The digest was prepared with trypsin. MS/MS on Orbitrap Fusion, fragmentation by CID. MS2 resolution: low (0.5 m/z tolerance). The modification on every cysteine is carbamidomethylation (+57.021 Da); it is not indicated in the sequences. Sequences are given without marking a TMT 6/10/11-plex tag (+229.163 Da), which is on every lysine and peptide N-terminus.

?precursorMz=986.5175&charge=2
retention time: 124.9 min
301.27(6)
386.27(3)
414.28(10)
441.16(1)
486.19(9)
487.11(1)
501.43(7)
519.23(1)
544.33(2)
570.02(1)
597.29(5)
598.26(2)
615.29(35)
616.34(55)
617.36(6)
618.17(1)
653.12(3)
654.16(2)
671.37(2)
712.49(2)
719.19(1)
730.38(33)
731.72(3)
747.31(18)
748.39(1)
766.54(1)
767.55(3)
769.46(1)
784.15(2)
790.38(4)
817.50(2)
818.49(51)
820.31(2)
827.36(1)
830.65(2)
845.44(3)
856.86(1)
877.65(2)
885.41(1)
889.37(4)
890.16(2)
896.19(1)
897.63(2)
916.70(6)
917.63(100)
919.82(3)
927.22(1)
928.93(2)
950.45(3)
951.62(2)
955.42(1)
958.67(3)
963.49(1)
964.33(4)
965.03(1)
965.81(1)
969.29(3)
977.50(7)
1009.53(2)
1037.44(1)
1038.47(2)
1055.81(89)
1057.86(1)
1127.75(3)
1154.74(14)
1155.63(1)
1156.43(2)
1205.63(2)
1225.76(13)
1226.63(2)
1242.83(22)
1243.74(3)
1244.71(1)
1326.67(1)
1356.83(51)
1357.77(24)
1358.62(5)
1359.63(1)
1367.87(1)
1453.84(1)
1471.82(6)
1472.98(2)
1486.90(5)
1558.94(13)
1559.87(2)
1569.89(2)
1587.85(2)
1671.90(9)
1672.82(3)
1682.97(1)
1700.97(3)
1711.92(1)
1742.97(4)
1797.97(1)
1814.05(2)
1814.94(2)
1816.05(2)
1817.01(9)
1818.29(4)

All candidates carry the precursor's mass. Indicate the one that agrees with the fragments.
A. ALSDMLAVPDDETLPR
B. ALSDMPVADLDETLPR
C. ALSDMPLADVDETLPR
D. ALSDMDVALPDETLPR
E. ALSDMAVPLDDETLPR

The peptide is ALSDMAVPLDDETLPR (E).

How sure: very high
Assigned peaks: 301.27 (b1), 386.27 (a2), 414.28 (b2), 486.19 (y4), 487.11 (y4 iso1), 501.43 (b3), 597.29 (y5-H2O), 598.26 (y5-H2O iso1), 615.29 (y5), 616.34 (b4), 617.36 (b4 iso1), 730.38 (y6), 747.31 (b5), 748.39 (b5 iso1), 790.38 (a6), 818.49 (b6), 845.44 (y7), 917.63 (b7), 958.67 (y8), 977.50 (p-H2O++), 1055.81 (y9), 1127.75 (b9), 1154.74 (y10), 1155.63 (y10 iso1), 1225.76 (y11), 1226.63 (y11 iso1), 1242.83 (b10), 1243.74 (b10 iso1), 1356.83 (y12), 1471.82 (y13), 1472.98 (y13 iso1), 1486.90 (b12), 1558.94 (y14), 1671.90 (y15), 1672.82 (y15 iso1), 1700.97 (b14)